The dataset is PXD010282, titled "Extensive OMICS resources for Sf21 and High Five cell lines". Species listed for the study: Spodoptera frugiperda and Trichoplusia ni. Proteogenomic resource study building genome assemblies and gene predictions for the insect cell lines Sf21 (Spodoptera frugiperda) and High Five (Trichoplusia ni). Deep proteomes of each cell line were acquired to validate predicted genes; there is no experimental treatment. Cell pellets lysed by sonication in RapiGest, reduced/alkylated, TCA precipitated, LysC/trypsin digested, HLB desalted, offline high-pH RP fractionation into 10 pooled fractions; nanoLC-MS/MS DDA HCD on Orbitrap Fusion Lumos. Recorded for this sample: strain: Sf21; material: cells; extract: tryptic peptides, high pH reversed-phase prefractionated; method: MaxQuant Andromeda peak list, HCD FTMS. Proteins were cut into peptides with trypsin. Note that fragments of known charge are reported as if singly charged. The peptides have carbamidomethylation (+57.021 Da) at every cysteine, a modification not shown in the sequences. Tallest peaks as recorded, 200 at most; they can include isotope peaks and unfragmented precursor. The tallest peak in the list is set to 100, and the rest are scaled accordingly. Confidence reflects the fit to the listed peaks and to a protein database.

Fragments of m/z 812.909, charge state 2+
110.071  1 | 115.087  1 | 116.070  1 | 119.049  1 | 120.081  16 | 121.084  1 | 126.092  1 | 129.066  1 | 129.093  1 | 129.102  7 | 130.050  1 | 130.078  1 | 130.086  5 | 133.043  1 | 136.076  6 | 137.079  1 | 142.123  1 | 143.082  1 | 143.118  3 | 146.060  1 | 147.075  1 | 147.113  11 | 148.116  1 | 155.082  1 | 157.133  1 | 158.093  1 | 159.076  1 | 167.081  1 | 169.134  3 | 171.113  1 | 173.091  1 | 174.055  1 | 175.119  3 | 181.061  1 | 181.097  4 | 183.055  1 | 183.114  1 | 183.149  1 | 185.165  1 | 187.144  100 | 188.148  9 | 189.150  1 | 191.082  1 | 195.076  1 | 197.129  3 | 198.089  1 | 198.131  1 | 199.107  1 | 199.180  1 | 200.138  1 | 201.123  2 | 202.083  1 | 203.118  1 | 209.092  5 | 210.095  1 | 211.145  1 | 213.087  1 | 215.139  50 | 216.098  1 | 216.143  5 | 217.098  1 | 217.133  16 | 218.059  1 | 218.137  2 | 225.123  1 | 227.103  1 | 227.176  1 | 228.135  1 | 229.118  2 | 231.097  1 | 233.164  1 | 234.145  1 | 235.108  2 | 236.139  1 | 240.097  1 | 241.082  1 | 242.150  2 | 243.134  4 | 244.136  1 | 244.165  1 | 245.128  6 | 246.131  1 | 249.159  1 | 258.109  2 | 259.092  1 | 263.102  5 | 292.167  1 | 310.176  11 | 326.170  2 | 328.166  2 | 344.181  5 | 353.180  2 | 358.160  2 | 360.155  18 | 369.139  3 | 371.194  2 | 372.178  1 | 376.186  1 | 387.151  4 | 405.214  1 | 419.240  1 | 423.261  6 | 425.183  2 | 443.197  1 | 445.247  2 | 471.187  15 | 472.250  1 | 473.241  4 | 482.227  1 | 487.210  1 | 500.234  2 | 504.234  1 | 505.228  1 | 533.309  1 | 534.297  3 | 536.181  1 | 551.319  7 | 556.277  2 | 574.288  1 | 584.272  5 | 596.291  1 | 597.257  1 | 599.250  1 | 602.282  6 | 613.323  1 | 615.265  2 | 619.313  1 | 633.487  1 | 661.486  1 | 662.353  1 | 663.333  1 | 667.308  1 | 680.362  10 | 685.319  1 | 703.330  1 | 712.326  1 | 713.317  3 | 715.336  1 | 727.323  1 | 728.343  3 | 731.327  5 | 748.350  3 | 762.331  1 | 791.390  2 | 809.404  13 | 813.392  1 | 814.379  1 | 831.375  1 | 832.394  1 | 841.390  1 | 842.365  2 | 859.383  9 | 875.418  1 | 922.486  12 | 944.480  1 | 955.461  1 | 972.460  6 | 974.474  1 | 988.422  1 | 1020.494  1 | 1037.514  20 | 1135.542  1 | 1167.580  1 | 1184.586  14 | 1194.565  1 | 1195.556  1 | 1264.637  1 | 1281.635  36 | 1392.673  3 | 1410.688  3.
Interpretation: TLEPFDLEEQLYK (0.99)
PTMs: none | Formula: C75H113N15O25 | Calculated monoisotopic mass: 1623.8032 Da | Matched intensity: 81% | Bond coverage: 11 of 12 | Order not fixed by the main ion series: T1-L2
Fragment ions: 120.081 = F immonium, 121.084 = F immonium isotope, 129.102 = y1-H2O, 130.086 = y1-NH3, 136.076 = Y immonium, 137.079 = Y immonium isotope, 147.113 = y1, 148.116 = y1 isotope, 187.144 = a2, 188.148 = a2 isotope, 189.150 = a2 2nd isotope, 197.129 = b2-H2O, 198.131 = b2-H2O isotope, 199.107 = internal-EP-CO, 201.123 = internal-DL-CO, 209.092 = internal-EP-H2O, 210.095 = internal-EP-H2O isotope, 215.139 = b2, 216.143 = b2 isotope, 217.133 = internal-PF-CO, 218.137 = internal-PF-CO isotope, 225.123 = internal-LE-H2O, 227.103 = internal-EP, 229.118 = internal-DL, 231.097 = internal-EE-CO, 235.108 = internal-FD-CO, 240.097 = internal-EQ-H2O, 241.082 = internal-EE-H2O, 242.150 = internal-QL, 243.134 = internal-LE, 244.136 = internal-LE isotope, 245.128 = internal-PF, 246.131 = internal-PF isotope, 258.109 = internal-EQ, 259.092 = internal-EE, 263.102 = internal-FD, 292.167 = y2-H2O, 310.176 = y2, 326.170 = b3-H2O, 344.181 = b3, 353.180 = internal-EQL-H2O, 358.160 = internal-DLE, 360.155 = internal-PFD, 369.139 = internal-EEQ-H2O, 371.194 = internal-EQL, 372.178 = internal-LEE, 376.186 = internal-FDL, 387.151 = internal-EEQ, 405.214 = internal-QLY, 423.261 = y3, 473.241 = internal-PFDL, 500.234 = internal-LEEQ, 505.228 = internal-FDLE, 533.309 = y4-H2O, 534.297 = y4-NH3, 551.319 = y4, 602.282 = internal-PFDLE, 662.353 = y5-H2O, 663.333 = y5-NH3, 680.362 = y5, 685.319 = b6-H2O, 703.330 = b6, 731.327 = internal-PFDLEE, 791.390 = y6-H2O, 809.404 = y6, 922.486 = y7, 1020.494 = y8-NH3, 1037.514 = y8, 1184.586 = y9, 1281.635 = y10, 1392.673 = y11-H2O, 1410.688 = y11